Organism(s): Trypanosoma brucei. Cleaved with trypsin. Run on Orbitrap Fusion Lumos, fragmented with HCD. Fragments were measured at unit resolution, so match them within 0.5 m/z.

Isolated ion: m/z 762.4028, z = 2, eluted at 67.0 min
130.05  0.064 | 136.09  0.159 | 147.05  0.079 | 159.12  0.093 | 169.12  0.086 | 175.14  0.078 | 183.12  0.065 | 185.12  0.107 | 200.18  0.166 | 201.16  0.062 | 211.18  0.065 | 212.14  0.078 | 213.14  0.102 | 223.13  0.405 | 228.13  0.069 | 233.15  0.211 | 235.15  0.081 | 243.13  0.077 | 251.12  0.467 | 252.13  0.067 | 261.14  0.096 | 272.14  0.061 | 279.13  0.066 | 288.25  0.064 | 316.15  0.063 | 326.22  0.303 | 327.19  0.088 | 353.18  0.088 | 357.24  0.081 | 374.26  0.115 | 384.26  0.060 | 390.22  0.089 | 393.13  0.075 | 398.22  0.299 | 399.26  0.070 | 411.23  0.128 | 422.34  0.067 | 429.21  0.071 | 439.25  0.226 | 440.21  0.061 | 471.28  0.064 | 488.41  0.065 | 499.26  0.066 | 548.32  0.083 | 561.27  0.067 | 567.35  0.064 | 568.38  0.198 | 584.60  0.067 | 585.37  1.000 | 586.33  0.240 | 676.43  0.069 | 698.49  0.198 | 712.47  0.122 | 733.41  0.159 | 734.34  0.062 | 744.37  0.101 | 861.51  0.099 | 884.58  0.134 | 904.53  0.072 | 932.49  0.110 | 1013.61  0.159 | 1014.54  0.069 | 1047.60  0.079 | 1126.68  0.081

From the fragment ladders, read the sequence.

The precursor is at m/z 762.4028, its charge is 2+, and its neutral mass is 1522.791 Da.

The y ladder begins at 19.018 (water plus a proton) and is read from the C-terminus:
y1 147.05: +128.03 = K/Q
y3 374.26: +227.21 = a gap that could be A + R, or K/Q + V, or L/I + N
y4 488.41: +114.15 = N
y5 585.37: +96.96 = P
y6 698.49: +113.12 = L/I
y7 884.58: +186.09 = W
y8 1013.61: +129.03 = E
y9 1126.68: +113.07 = L/I
Step from the final y ion to the whole peptide (MH+): 397.12 = residues left unassigned

b ladder (N-terminus first), start = proton (1.007):
b2 251.12: +250.11 = a gap that could be H + L/I, or S + Y
b3 398.22: +147.10 = F

These singly charged ions give only part of the sequence: [gap 250.11]FLEWLPN[gap 227.21](K/Q). Read L as L or I.

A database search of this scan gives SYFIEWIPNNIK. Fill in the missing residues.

SY accounts for the 250.11 gap (calc. 250.095).
NI accounts for the 227.21 gap (calc. 227.127).
Calculated mass 1522.782 Da; observed 1522.791 Da.

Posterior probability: 0.99
Marked peaks:
585.37: y5
251.12: b2
223.13: a2
398.22: b3
586.33: y5 13C
233.15: b2-H2O
568.38: y5-NH3
698.49: y6
136.09: imm Y
1013.61: y8
884.58: y7
374.26: y3
159.12: imm W
1126.68: y9
357.24: y3-NH3
147.05: y1
243.13: y2-NH3
399.26: b3 13C
1014.54: y8 13C
488.41: y4
471.28: y4-NH3
130.05: y1-NH3
567.35: y5-H2O